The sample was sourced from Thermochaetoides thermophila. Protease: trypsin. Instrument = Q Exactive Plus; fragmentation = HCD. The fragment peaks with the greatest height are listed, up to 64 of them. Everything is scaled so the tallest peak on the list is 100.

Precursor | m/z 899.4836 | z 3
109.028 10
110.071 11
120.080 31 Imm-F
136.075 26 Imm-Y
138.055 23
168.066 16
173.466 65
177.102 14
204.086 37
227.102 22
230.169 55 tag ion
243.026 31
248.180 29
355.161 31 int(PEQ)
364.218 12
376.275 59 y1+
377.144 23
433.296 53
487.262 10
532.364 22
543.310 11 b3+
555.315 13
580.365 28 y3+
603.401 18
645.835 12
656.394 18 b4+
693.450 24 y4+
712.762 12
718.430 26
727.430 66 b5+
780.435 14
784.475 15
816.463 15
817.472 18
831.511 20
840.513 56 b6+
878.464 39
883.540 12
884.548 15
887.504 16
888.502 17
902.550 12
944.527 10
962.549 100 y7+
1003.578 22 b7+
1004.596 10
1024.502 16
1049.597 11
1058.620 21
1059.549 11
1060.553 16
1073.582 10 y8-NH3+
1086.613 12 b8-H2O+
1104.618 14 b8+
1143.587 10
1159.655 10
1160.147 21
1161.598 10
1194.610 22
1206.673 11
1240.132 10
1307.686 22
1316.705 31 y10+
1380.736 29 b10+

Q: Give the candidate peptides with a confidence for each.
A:
- [TMT6plex]-NQAIALYTFEPEQPGDLGFK[TMT6plex], 0.95

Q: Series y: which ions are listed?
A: y1, y3, y4, y7 and y10.